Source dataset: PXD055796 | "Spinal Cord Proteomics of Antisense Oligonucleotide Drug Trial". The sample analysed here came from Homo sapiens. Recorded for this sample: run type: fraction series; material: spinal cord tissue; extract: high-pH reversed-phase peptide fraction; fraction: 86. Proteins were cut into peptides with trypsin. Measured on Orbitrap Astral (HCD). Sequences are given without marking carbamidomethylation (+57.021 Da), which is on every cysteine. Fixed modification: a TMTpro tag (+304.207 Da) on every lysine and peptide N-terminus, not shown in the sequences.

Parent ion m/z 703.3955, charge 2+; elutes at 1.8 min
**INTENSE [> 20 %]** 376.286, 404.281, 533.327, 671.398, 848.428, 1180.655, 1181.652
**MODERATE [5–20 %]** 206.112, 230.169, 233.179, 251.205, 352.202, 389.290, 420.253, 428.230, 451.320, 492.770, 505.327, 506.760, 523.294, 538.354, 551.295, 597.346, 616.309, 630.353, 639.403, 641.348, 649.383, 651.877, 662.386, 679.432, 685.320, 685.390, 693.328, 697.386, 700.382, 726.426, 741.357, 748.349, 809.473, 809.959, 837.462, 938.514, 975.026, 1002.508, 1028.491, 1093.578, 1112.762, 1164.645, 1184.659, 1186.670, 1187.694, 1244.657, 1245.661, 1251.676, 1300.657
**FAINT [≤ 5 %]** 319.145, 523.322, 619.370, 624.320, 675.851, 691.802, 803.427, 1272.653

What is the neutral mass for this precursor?
By the relation M = (m/z − 1.00728) × 2, M is 1404.776 Da.

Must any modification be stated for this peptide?
Yes, list oxidation on M3.

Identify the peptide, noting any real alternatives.
VEM(ox)STSK
P(correct): 0.99

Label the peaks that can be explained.
| m/z | ion |
|---|---|
| 451.32 | y1 |
| 538.35 | y2 |
| 639.40 | y3 |
| 726.43 | y4 |
| 1002.51 | y6 |
| 404.28 | b1 |
| 533.33 | b2 |
| 809.47 | y5-64 |
| 428.23 | y5-18(2+) |
| 938.51 | y6-64 |
| 376.29 | a1 |
| 505.33 | a2 |
| 671.40 | precursor-64(2+) |